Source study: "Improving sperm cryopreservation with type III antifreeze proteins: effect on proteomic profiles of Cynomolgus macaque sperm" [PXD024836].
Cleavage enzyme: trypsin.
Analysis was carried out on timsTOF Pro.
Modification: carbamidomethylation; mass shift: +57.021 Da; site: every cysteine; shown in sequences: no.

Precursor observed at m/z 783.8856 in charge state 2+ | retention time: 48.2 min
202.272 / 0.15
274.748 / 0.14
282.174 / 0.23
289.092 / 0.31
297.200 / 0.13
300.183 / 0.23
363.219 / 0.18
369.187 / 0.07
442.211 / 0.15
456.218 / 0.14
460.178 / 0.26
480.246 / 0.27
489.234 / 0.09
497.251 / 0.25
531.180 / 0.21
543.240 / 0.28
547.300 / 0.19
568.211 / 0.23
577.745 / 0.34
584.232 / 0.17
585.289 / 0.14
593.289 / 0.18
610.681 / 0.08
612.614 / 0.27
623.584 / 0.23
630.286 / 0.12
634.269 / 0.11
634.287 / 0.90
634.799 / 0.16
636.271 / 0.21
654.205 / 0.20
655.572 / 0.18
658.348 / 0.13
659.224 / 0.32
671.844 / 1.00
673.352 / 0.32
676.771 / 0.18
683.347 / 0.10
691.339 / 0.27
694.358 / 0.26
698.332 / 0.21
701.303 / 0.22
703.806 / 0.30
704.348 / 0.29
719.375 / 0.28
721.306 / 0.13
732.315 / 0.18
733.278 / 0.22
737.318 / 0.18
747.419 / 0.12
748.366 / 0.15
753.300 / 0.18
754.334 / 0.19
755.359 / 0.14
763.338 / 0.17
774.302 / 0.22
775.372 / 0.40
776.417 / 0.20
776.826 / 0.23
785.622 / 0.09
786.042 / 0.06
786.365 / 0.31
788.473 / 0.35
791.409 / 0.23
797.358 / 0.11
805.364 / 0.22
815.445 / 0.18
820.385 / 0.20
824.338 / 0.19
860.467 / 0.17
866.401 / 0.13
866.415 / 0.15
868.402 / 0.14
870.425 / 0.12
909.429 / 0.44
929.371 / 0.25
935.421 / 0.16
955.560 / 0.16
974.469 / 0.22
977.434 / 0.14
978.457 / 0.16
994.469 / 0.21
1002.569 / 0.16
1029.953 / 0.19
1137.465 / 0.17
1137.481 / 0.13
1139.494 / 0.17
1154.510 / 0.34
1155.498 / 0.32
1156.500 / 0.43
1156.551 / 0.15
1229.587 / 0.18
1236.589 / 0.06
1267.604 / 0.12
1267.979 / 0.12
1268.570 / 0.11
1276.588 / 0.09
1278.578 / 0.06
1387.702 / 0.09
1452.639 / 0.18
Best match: VSIICQLCNANFK
Confidence: 0.90
Next best: -
Molecular formula: C67H111N19O20S2 | Theoretical neutral mass: 1565.7694 Da | Error: -8.1 ppm | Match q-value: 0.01 | Neutral mass: 1565.757 Da | Order taken from the database: V1-I3, L7-C8, N9-K13
Peak assignments: y8-NH3²⁺ 489.23 | b6-H2O 683.35 | parent-NH3²⁺ 775.37 | y7 866.42 | b8 974.47 | y8-NH3 977.43 | y8 994.47 | y9-NH3 1137.48 | y9 1154.51 | y10 1267.60